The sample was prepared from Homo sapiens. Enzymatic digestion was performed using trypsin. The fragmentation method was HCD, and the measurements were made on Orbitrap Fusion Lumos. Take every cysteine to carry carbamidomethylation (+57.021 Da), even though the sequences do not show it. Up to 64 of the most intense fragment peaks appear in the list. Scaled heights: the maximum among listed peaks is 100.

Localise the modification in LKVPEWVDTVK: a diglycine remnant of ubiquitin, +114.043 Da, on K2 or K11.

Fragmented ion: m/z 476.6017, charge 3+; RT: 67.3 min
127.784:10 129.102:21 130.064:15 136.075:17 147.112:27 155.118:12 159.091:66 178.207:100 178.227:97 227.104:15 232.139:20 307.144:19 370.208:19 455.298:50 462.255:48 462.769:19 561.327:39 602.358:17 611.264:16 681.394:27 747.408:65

Agreement with b3 at 455.298, y4 at 462.255 and y6 at 747.408 is found for K2 but not for K11. The position is K2, as in LK(gg)VPEWVDTVK.

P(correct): 0.99
Ion assignments:
ion	m/z
y1-18	129.102
y1	147.112
imm(W)	159.091
int PE	227.104
b3	455.298
y4	462.255
y5	561.327
b5	681.394
y6	747.408